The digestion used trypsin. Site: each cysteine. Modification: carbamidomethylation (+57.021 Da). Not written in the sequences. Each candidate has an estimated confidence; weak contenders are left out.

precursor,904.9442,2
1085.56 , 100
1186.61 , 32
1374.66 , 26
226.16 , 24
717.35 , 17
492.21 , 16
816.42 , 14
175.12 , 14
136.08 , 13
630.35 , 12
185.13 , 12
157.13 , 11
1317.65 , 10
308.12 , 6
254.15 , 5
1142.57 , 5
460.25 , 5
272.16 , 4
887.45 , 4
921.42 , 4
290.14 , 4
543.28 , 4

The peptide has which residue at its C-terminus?
Arginine (R)

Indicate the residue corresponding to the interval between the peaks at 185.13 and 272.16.
Here the gap is 87.03, a match for serine (S) with its residue mass of 87.03.

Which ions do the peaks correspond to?
136.08 -> immonium Y, 157.13 -> a2, 175.12 -> y1, 185.13 -> b2, 254.15 -> b3-18, 272.16 -> b3, 290.14 -> y2, 308.12 -> int(SYG), 460.25 -> y4, 543.28 -> y11^2, 630.35 -> y6, 816.42 -> y8, 887.45 -> y9, 1085.56 -> y11, 1186.61 -> y12, 1317.65 -> y13, 1374.66 -> y14

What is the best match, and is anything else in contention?
ALSYGMTPTAGEGIGIDR (almost certain)

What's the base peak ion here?
mz=1085.56; ion=y11; description=the last 11 residues (PTAGEGIGIDR), charge 1+

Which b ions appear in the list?
b2 and b3.

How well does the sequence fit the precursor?
Against the calculated m/z of 904.9460, the error is -2.0 ppm.

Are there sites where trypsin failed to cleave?
Missed sites: 0.